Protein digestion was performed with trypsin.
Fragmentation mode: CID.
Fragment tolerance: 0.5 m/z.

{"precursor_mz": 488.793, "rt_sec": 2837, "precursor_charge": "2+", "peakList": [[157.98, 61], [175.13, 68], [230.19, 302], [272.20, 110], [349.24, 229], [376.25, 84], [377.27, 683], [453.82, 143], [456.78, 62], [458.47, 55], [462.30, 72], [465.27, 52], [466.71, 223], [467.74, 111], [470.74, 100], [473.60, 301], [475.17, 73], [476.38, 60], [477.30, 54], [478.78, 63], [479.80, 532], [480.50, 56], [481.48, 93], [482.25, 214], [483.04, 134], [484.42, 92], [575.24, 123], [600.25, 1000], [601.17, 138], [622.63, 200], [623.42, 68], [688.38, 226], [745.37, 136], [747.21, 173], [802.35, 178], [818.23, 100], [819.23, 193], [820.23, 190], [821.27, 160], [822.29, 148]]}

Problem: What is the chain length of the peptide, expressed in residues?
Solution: Number of residues: 7.

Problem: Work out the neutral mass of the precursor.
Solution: 975.571 Da, where the mass equals 2 times (m/z − 1.00728).

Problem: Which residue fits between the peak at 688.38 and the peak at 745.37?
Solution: The interval measures 56.99 and matches glycine (G), residue mass 57.02.

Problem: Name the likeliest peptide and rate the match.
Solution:
1. [TMT6plex]-FPTLGGR: fairly high

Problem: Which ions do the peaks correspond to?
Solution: 157.98: y1-17 | 175.13: y1 | 349.24: a1 | 377.27: b1 | 479.80: precursor-18^2 | 575.24: b3 | 600.25: y6 | 601.17: y6 iso1 | 688.38: b4 | 745.37: b5 | 802.35: b6

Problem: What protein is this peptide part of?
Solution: Vesicular inhibitory amino acid transporter (Slc32a1, O35633), residues 198 to 204.

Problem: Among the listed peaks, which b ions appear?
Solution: b1, b3, b4, b5 and b6.

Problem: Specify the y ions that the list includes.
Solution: y1 and y6.

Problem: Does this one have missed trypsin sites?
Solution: No site was missed.